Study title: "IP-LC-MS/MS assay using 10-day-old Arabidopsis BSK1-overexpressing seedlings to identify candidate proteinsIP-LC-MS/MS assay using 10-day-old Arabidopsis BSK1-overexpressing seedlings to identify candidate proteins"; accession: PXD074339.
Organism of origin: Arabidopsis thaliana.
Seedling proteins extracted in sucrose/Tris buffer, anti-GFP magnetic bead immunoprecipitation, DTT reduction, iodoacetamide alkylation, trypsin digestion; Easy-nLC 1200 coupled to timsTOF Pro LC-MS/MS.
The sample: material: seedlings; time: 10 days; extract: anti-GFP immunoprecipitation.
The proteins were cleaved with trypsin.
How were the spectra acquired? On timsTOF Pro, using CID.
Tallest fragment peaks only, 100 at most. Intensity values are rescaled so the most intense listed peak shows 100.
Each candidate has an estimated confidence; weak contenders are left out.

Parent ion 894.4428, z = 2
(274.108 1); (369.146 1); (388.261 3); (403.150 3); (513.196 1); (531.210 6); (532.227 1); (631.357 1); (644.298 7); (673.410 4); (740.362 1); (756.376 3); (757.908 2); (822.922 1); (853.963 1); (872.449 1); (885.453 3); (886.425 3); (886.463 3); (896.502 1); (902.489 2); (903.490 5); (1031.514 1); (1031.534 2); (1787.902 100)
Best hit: [Carbamidomethyl]-SEEQLLEGGDRELQK - 60% / SE[Carbamidomethyl]EQLLEGGDRELQK - 10% / none of these - 30%
Too few site-determining ions to place the modification firmly.
Precursor neutral mass: 1786.871 Da
Explained peaks under the best match:
| m/z | ion |
|---|---|
| 274.108 | b2 |
| 388.261 | y3 |
| 403.150 | b3 |
| 513.196 | b4-H2O |
| 531.210 | b4 |
| 644.298 | b5 |
| 673.410 | y5 |
| 740.362 | b6-NH3 |
| 757.908 | y13++ |
| 885.453 | precursor-H2O++ |
| 886.425 | b7 |
| 902.489 | y8 |
| 1031.514 | y9 |
| 1787.902 | precursor |